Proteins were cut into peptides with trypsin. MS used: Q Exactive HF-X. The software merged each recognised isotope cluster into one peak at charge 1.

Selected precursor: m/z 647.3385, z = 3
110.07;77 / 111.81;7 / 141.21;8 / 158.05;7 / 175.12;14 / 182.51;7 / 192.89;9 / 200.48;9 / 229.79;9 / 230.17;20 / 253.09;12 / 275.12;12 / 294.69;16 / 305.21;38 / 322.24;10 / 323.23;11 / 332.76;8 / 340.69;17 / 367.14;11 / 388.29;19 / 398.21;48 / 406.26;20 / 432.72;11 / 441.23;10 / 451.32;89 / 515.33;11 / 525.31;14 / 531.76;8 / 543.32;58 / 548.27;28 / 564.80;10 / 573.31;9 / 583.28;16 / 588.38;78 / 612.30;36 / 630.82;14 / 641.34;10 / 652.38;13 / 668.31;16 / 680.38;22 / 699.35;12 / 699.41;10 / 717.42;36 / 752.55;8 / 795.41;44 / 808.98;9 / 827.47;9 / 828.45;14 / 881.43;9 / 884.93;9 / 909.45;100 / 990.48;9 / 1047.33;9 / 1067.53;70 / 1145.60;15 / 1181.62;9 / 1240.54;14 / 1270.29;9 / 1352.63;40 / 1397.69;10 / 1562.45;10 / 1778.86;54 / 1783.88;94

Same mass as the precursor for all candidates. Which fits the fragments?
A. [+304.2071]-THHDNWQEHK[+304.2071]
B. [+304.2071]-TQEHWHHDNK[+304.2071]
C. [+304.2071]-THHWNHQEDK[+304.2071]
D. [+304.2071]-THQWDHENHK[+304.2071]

The answer is A. The counts of b and y ions that match are 19 for A, 5 for B, 8 for C and 8 for D.

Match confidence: confident
Peak identities: Imm-H = 110.07; HD internal = 253.09; HH internal = 275.12; y2²⁺ = 294.69; cleaved tag = 305.21; b3²⁺ = 340.69; HDN internal = 367.14; b4²⁺ = 398.21; b1 = 406.26; y1 = 451.32; a2 = 515.33; b2-H2O = 525.31; b2 = 543.32; b6²⁺ = 548.27; y6-NH3²⁺ = 564.80; y6²⁺ = 573.31; y2 = 588.38; b7²⁺ = 612.30; y7²⁺ = 630.82; prec-H2O³⁺ = 641.34; a3 = 652.38; b8-NH3²⁺ = 668.31; b3 = 680.38; y8²⁺ = 699.35; y3-H2O = 699.41; y3 = 717.42; b4 = 795.41; y4-H2O = 827.47; y4-NH3 = 828.45; b5 = 909.45; y6 = 1145.60; b8 = 1352.63; y8 = 1397.69